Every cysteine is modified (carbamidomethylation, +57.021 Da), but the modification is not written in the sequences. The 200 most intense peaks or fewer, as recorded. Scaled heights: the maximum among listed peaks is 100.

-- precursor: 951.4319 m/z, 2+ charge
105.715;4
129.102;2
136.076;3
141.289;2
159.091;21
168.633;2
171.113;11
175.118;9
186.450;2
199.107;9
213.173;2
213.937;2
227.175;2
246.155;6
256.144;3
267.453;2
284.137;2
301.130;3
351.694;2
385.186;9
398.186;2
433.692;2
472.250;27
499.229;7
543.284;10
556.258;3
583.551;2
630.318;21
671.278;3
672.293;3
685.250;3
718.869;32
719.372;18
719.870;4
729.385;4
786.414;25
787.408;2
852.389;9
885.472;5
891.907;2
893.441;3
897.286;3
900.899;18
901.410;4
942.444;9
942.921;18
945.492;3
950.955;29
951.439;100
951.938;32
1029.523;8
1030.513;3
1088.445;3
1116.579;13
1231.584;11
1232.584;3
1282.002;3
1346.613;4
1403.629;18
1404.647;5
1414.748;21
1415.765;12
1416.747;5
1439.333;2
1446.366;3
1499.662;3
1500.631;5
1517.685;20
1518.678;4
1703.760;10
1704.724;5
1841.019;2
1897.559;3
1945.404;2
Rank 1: TPWNGDDSSGVGVSAPAER
Reliability: confident, 99%
Other candidates: none
Theoretical neutral mass: 1900.8551 Da | Explained intensity: 68% | Cleavages seen: 15 of 18 | Observed mass: 1900.849 Da
What each peak is:
175.118: y(1)
472.250: y(4)
543.284: y(5)
630.318: y(6)
729.385: y(7)
786.414: y(8)
885.472: y(9)
1029.523: y(11)
1116.579: y(12)
1231.584: y(13)
1346.613: y(14)
1403.629: y(15)
1517.685: y(16)
1703.760: y(17)
852.389: y(17)++
900.899: y(18)++
199.107: b(2)
385.186: b(3)
499.229: b(4)
556.258: b(5)
671.278: b(6)
1499.662: y(16)-H2O
1500.631: y(16)-NH3
891.907: y(18)-H2O++
171.113: a(2)
942.444: precursor-H2O++
942.921: precursor-NH3++
951.439: precursor++
256.144: int PW-CO
284.137: int PW
301.130: int WN
159.091: immonium W
951.938: precursor++ isotope
1232.584: y(13) isotope
1518.678: y(16) isotope

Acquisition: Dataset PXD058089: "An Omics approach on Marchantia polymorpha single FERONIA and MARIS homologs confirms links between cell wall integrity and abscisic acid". In terms of species, the sample is from Marchantia polymorpha. Conditions of this sample: run type: fraction series; material: thallus with rhizoids; pooled conditions: Tak-1, Tak-2, Mpfer-1, Mpmri-1; extract: strong cation exchange fractionation; fraction: SCX fraction 5. Digestion enzyme: trypsin. Mass spectrometer: Q Exactive Plus. Fragmentation method: HCD.